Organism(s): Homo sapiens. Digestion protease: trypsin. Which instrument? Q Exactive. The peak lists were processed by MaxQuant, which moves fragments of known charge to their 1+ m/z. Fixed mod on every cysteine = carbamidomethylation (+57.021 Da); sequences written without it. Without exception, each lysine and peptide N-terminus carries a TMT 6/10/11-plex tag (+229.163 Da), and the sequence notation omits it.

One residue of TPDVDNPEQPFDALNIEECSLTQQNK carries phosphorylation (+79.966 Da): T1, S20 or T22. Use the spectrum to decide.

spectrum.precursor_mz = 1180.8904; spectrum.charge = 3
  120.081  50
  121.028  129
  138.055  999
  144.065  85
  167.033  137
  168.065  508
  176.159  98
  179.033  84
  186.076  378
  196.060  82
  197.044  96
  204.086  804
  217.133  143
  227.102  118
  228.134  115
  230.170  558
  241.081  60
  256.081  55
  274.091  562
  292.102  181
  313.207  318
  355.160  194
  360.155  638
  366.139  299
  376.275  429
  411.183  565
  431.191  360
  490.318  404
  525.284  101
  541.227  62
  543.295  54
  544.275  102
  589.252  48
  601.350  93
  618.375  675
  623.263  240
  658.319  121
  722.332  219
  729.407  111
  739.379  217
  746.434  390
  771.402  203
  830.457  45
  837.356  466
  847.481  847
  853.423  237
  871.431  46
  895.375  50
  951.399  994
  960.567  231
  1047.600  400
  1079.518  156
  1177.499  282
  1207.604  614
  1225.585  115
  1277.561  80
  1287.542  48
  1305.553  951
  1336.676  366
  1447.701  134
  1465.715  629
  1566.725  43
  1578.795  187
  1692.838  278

Judged by b(6) at 951.399, b(9) at 1305.553 and y(10) at 1465.715, the fit is to T1 and not to S20. It is T1, and not T22, that fits y(5) at 847.481, b(6) at 951.399 and b(9) at 1305.553. The modification is assigned to T1: T[+79.9663]PDVDNPEQPFDALNIEECSLTQQNK.

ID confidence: 0.99
Fragment ions: 376.275 (y(1)) | 490.318 (y(2)) | 618.375 (y(3)) | 746.434 (y(4)) | 847.481 (y(5)) | 960.567 (y(6)) | 1047.600 (y(7)) | 1336.676 (y(9)) | 1465.715 (y(10)) | 1578.795 (y(11)) | 1692.838 (y(12)) | 411.183 (b(1)) | 623.263 (b(3)) | 722.332 (b(4)) | 837.356 (b(5)) | 951.399 (b(6)) | 1177.499 (b(8)) | 1305.553 (b(9)) | 601.350 (y(3)-NH3) | 729.407 (y(4)-NH3) | 830.457 (y(5)-NH3) | 1447.701 (y(10)-H2O) | 525.284 (b(3)-H3PO4) | 739.379 (b(5)-H3PO4) | 853.423 (b(6)-H3PO4) | 1079.518 (b(8)-H3PO4) | 1287.542 (b(9)-H2O) | 1566.725 (b(12)-H3PO4) | 1277.561 (a(9)) | 227.102 (int(PE)) | 228.134 (int(LN)) | 355.160 (int(PEQ)) | 360.155 (int(PFD)) | 431.191 (int(PFDA)) | 541.227 (int(PDVDN)) | 544.275 (int(PFDAL)) | 658.319 (int(PFDALN)) | 120.081 (imm(F)) | 230.170 (tag ion)